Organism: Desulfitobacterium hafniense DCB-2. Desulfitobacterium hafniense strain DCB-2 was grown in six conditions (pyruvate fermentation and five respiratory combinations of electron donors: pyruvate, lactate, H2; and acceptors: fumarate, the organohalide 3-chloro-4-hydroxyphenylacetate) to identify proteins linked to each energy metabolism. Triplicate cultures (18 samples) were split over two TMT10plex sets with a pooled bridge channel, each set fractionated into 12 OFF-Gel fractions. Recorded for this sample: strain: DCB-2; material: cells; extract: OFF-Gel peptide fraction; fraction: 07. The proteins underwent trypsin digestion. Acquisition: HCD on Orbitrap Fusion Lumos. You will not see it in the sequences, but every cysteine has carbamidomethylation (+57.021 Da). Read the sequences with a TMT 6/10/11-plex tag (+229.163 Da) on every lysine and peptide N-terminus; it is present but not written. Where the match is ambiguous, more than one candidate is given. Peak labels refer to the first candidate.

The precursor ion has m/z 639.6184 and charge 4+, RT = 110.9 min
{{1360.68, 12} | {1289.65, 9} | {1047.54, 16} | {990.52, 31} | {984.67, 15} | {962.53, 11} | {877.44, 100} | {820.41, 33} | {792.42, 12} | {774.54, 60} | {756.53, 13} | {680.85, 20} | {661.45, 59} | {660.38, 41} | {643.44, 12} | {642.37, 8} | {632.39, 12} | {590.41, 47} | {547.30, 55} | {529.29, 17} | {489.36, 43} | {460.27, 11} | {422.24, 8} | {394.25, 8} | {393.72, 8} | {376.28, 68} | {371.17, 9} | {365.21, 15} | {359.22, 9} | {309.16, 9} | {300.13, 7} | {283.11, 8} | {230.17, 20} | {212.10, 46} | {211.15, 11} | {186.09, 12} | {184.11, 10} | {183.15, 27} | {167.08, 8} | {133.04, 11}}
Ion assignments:
  133.04 imm C(cam)
  183.15 int(PI-CO)
  184.11 int(PN-CO)
  186.09 int(GQ)
  211.15 int(PI)
  212.10 int(PN)
  230.17 intact tag
  300.13 int(GQN)
  309.16 int(PNP)
  359.22 b1+
  371.17 int(GQNA)
  376.28 y1+
  422.24 int(PNPI)
  460.27 b2+
  489.36 y2+
  529.29 b3-H2O+
  547.30 b3+
  590.41 y3+
  632.39 a4+
  642.37 b4-H2O+
  643.44 y4-H2O+
  660.38 b4+
  661.45 y4+
  756.53 y5-H2O+
  774.54 y5+
  792.42 a5+
  820.41 b5+
  877.44 b6+
  962.53 a7+
  984.67 y7+
  990.52 b7+
  1047.54 b8+
  1289.65 b10+
  1360.68 b11+
Candidate peptides:
* ETSLCGLGQNAPNPILATLK (prob. 0.99)
PTMs: only the fixed ones; Monoisotopic mass: 2554.4195 Da; Mass error: +9.8 ppm; Share of listed intensity explained: 93%; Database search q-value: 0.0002; Source protein: NADH dehydrogenase (Quinone) (Dhaf_1397, B8FNS8); Neutral mass: 2554.444 Da